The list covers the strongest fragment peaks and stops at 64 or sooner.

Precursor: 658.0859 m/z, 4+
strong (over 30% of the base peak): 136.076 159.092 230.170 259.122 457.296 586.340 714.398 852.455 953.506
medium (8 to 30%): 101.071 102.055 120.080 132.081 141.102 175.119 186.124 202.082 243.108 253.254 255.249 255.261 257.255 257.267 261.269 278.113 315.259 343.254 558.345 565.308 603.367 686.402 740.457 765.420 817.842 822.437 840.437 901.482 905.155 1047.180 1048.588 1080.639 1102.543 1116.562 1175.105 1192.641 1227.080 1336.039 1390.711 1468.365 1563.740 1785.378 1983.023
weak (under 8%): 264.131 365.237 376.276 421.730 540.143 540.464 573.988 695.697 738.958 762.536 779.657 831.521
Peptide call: (tmt)-LNEQWSNVANQYTSSIYNIR
Confidence: very high, 99%
Modified residues: a TMT 6/10/11-plex tag on the N-terminus
Molecular formula: C113[13C]4H178N31[15N]O37
Calculated monoisotopic mass: 2628.3135 Da
Mass error: +0.4 ppm
Backbone bonds with an ion: 10 of 19
Neutral mass: 2628.314 Da
Identified fragments: 101.07 [immonium Q], 102.06 [immonium E], 136.08 [immonium Y], 159.09 [immonium W], 175.12 [y1], 202.08 [internal SN], 230.17 [intact tag], 243.11 [internal NQ], 278.11 [internal YN], 315.26 [a1], 343.25 [b1], 457.30 [b2], 558.35 [a3], 565.31 [y4], 586.34 [b3], 686.40 [a4], 714.40 [b4], 765.42 [y6], 852.46 [y7], 953.51 [y8], 1116.56 [y9]

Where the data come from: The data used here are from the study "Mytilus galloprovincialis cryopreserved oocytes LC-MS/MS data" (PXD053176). Origin (species): Mytilus galloprovincialis. Sample conditions: material: oocytes; multiplexed conditions: seawater control, DMSO 1.5 M, ethylene glycol 1.5 M, each cryoprotectant with flash freezing or monitored slow freezing; fraction: 6. Protease used: trypsin. Instrument for these spectra: LTQ Orbitrap Elite.